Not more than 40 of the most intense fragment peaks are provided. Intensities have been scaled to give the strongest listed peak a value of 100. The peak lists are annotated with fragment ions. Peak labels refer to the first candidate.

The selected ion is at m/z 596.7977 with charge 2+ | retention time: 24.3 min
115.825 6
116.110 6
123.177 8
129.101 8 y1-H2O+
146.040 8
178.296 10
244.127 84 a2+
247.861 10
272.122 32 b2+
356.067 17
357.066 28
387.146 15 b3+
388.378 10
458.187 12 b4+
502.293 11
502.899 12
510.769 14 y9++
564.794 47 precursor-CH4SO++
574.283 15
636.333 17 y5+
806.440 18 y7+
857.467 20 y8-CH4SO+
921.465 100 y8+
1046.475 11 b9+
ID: [Carbamidomethyl]-DVDAVDKVM[Oxidation]K, probability 0.70; or D[Carbamidomethyl]VDAVDKVM[Oxidation]K, probability 0.20
Positional isomers that this scan does not fully resolve.
Neutral mass: 1191.581 Da

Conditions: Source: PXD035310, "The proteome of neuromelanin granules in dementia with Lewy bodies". Sample organism: Homo sapiens. Digestion of the proteins employed trypsin. Instrument: Orbitrap Fusion Lumos; fragmentation: HCD.